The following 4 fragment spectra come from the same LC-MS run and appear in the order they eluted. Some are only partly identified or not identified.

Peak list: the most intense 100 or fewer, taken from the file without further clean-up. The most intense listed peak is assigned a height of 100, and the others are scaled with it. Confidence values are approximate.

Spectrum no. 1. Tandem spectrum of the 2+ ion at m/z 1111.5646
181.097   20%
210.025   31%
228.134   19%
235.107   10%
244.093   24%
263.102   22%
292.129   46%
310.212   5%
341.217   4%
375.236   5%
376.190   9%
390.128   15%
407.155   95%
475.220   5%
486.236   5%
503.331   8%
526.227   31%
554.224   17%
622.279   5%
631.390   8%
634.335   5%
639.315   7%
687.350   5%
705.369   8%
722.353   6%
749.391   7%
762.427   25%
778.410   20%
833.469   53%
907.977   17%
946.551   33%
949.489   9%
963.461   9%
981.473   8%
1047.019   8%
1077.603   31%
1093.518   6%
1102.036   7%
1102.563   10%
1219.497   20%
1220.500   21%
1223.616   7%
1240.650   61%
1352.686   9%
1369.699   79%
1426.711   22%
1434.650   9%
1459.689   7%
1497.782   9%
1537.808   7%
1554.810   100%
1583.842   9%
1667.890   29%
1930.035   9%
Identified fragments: {"503.331": "y4", "631.390": "y5 +Q", "762.427": "y6 +M", "833.469": "y7 +A", "946.551": "y8 +I", "1077.603": "y9 +M", "1240.650": "y10 +Y", "1369.699": "y11 +E", "1497.782": "y12 +K", "749.391": "y12(2+)", "1554.810": "y13 +G", "1667.890": "y14 +L", "907.977": "y15(2+) +F", "292.129": "b2 +YQ", "407.155": "b3 +D", "554.224": "b4 +F", "981.473": "b8", "1459.689": "b12", "1223.616": "y10-NH3", "1352.686": "y11-NH3", "1537.808": "y13-NH3", "390.128": "b3-NH3", "963.461": "b8-H2O", "526.227": "a4", "1102.036": "p-H2O(2+)", "1102.563": "p-NH3(2+)", "235.107": "internal-DF-CO", "244.093": "internal-QD", "263.102": "internal-DF"}
Possible identities:
  YQDFLGKEYMIAMQSLRK at M+1 [confident]

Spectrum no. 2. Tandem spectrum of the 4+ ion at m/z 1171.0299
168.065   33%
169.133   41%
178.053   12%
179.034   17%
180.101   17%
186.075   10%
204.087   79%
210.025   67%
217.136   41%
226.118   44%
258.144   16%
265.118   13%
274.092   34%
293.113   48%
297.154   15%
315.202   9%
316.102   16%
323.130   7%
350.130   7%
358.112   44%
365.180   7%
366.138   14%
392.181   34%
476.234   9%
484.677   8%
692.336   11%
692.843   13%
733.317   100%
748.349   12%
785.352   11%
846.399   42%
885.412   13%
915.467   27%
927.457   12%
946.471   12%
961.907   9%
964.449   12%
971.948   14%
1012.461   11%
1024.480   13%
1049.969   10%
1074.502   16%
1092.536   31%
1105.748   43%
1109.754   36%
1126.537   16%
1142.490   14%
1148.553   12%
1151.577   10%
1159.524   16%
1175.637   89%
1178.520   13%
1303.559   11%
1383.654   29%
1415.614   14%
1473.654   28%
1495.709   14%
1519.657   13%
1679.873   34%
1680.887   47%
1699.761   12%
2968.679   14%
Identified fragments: {"476.234": "y4", "733.317": "y6 +PC(cam)", "846.399": "y7 +L", "1092.536": "y9 +FV", "1383.654": "y12 +PGH", "692.336": "y12(2+)", "1142.490": "y19(2+)", "258.144": "y2-H2O", "927.457": "y8-H2O", "748.349": "y13-NH3(2+)", "217.136": "a2", "297.154": "internal-PQA", "692.843": "y12(2+) iso1"}
Possible identities:
  IMPQASFDQLHM(ox)VSETVHDVLHAC(cam)C(cam)KDEPGHFVLPC(cam)AEEK at M+3 [unlikely]
  IM(ox)PQASFDQLHMVSETVHDVLHAC(cam)C(cam)KDEPGHFVLPC(cam)AEEK at M+3 [unlikely]
  IM(ox)PQASFDQ(deam)LHMVSETVHDVLHAC(cam)C(cam)KDEPGHFVLPC(cam)AEEK at M+2 [unlikely]
  IM(ox)PQ(deam)ASFDQLHMVSETVHDVLHAC(cam)C(cam)KDEPGHFVLPC(cam)AEEK at M+2 [unlikely]

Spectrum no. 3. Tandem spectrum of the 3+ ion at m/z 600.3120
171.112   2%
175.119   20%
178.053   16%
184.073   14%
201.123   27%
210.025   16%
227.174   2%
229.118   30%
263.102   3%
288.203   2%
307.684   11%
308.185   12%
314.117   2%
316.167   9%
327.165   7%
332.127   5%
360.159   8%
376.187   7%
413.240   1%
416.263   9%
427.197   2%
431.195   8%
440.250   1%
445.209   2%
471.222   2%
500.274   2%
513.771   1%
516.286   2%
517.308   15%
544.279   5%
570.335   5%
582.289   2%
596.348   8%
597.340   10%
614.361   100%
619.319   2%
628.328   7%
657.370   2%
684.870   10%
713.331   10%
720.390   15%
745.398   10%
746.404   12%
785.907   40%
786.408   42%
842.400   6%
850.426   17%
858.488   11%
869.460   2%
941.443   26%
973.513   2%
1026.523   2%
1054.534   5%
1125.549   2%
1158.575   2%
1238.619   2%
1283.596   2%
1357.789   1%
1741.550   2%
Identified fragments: {"175.119": "y1 +R", "288.203": "y2 +I", "416.263": "y3 +Q", "517.308": "y4 +T", "614.361": "y5 +P", "307.684": "y5(2+)", "745.398": "y6 +M", "858.488": "y7 +L", "628.328": "y10(2+) +LFD(na)", "684.870": "y11(2+) +I", "720.390": "y12(2+) +A", "785.907": "y13(2+) +M", "850.426": "y14(2+) +E", "229.118": "b2 +VE", "360.159": "b3 +M", "431.195": "b4 +A", "544.279": "b5 +I", "657.370": "b6 +L", "941.443": "b8 +FD(na)", "1054.534": "b9 +L", "596.348": "y5-H2O", "597.340": "y5-NH3", "1238.619": "y10-NH3", "619.319": "y10-H2O(2+)", "201.123": "a2", "516.286": "a5", "1026.523": "a9", "227.174": "internal-IL", "314.117": "internal-EMA-H2O", "316.167": "internal-MAI", "327.165": "internal-PTQ", "332.127": "internal-EMA", "440.250": "internal-PTQI", "445.209": "internal-EMAI", "786.408": "y13(2+) iso1"}
Possible identities:
  VEMAILFDLMPTQIR + a sodium ion in place of a proton (+21.982 Da) (site open) [probable]

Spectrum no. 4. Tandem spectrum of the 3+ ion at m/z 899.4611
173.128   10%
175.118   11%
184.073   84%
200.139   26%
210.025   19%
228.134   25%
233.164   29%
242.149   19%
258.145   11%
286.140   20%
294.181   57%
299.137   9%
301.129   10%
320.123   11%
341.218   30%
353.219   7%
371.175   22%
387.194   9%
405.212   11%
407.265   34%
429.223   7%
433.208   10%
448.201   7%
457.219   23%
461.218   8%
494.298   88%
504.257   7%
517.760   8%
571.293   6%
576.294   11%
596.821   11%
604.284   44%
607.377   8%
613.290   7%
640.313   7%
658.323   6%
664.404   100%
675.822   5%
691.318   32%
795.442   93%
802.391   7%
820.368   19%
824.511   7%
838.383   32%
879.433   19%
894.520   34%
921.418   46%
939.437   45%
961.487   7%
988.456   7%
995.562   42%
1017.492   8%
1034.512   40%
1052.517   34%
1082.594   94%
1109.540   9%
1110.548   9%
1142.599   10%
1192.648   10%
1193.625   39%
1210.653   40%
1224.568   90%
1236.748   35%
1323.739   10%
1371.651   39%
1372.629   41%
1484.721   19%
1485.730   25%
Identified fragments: {"294.181": "y2 +FK", "407.265": "y3 +L", "494.298": "y4 +S", "607.377": "y5 +L", "664.404": "y6 +G", "795.442": "y7 +M", "894.520": "y8 +V", "995.562": "y9 +T", "1082.594": "y10 +S", "1210.653": "y11 +Q", "1323.739": "y12 +L", "457.219": "b4", "604.284": "b5 +F", "691.318": "b6 +S", "838.383": "b7 +F", "939.437": "b8 +T", "1052.517": "b9 +I", "1109.540": "b10 +G", "1224.568": "b11 +D", "1371.651": "b12 +F", "1484.721": "b13 +L", "1192.648": "y11-H2O", "1193.625": "y11-NH3", "596.821": "y11-H2O(2+)", "820.368": "b7-H2O", "921.418": "b8-H2O", "461.218": "b8-H2O(2+)", "1034.512": "b9-H2O", "517.760": "b9-H2O(2+)", "429.223": "a4", "576.294": "a5", "242.149": "internal-LQ", "258.145": "internal-GLS", "286.140": "internal-IGD", "301.129": "internal-YH", "320.123": "internal-GDF", "433.208": "internal-IGDF", "448.201": "internal-YHF", "1110.548": "b10 iso1", "1485.730": "b13 iso1"}
Possible identities:
  GVYHFSFTIGDFLQSTVMGLSLFK at M+2 [confident]

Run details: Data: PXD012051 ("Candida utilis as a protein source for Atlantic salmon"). Taxonomy: Salmo salar. Recorded for this sample: material: blood plasma. Digestion: trypsin. The mass spectrometer used for acquisition was Q Exactive.